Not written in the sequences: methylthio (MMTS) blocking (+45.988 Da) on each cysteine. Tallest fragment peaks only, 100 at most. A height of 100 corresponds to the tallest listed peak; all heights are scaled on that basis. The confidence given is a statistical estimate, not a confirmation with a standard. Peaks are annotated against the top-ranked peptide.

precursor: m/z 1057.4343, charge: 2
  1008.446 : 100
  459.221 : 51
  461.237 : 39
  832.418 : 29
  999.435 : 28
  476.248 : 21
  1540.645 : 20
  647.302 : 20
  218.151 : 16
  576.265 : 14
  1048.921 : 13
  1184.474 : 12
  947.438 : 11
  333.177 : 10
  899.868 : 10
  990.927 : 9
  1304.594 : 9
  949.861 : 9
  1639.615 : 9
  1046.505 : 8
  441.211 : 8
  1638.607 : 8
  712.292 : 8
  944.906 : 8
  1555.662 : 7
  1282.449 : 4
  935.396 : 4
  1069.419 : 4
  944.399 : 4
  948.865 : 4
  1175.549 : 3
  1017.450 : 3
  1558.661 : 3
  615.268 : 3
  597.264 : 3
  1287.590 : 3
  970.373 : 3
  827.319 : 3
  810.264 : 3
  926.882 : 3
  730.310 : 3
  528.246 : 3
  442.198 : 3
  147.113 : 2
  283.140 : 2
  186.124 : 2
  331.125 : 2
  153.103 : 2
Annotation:
| m/z | ion |
|---|---|
| 459.221 | b(5) |
| 461.237 | y(5) |
| 832.418 | y(9) |
| 647.302 | y(7) |
| 218.151 | y(2) |
| 576.265 | y(6) |
| 1048.921 | precursor-NH3 2+ |
| 947.438 | y(10) |
| 333.177 | y(3) |
| 1304.594 | y(13) |
| 1639.615 | y(16)-NH3 isotope |
| 1046.505 | y(11) |
| 441.211 | b(5)-H2O |
| 1638.607 | y(16)-NH3 |
| 1282.449 | b(12) |
| 948.865 | b(19) 2+ |
| 1175.549 | y(12) |
| 1287.590 | y(13)-NH3 |
| 827.319 | b(16) 2+ |
| 810.264 | b(8) |
| 442.198 | b(5)-NH3 |
| 147.113 | y(1) |
| 186.124 | b(2) |
| 331.125 | internal GTGD |
Peptide: KGTGDCSDEEVDGKADGADAK
Match confidence: 99%
Modified residues: only the fixed ones
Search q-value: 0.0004
Protein match: Myosin-9 (Myh9, Q8VDD5)
Location: 1937-1957
Precursor neutral mass: 2112.854 Da

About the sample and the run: The origin of the sample is Mus musculus. The study asks which proteins bind the long non-coding RNA lnc-GD2H in mouse C2C12 myoblasts. Biotinylated lnc-GD2H RNA made by in vitro transcription was incubated with C2C12 protein extract and pulled down with streptavidin beads. A gel band differing from the antisense control was excised for MS identification. Sample details: strain: C2C12; material: myoblast cell protein extract; treatment: biotinylated lnc-GD2H RNA pulldown; extract: streptavidin RNA pulldown, excised gel band. The sample was digested using trypsin. These spectra were measured on Q Exactive.